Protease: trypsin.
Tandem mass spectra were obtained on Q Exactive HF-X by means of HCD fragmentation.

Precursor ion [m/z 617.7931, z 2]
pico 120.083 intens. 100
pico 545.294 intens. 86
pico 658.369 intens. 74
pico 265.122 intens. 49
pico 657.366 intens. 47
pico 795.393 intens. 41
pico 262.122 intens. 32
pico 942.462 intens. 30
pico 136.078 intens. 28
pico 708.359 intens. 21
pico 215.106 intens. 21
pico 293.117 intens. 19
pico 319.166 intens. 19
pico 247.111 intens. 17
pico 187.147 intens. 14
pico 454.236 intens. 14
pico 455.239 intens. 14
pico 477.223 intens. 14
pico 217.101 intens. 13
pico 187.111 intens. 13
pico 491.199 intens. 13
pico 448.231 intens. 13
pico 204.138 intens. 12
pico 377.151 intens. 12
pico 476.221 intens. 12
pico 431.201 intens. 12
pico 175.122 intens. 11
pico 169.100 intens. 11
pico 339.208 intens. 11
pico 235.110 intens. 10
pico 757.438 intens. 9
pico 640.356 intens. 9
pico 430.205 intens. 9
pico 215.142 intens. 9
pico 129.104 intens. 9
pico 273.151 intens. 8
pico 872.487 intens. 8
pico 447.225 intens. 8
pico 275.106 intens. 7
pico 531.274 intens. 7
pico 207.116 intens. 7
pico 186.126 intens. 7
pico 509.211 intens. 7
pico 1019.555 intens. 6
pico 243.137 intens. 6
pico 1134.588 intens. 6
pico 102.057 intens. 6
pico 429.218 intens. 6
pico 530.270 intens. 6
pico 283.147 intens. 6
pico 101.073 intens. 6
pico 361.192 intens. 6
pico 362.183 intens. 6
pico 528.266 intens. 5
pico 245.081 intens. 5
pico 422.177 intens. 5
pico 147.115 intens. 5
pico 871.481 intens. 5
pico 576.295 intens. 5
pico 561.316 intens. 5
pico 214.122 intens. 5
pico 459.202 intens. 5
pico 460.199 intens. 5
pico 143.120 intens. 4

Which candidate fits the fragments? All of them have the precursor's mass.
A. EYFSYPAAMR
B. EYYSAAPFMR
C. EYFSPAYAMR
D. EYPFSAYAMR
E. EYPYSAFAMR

A
b and y ions that find a matching peak: 7 for A, 3 for B, 5 for C, 3 for D and 3 for E.

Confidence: confident, 99%
Peak labels: 102.057: a1; 120.083: immonium F; 136.078: immonium Y; 169.100: PA internal; 175.122: y1; 207.116: FS-CO internal; 217.101: FS-H2O internal; 235.110: FS internal; 265.122: a2; 273.151: y5²⁺; 275.106: b2-H2O; 293.117: b2; 422.177: b3-H2O; 509.211: b4-H2O; 528.266: y5-NH3; 545.294: y5; 708.359: y6; 795.393: y7; 942.462: y8
Looks chimeric with: VDFNVPLQDGK [z=2] - 147.115: y1; 204.138: y2; 215.106: b2; 319.166: y3; 447.225: y4; 476.221: b4; 657.366: y6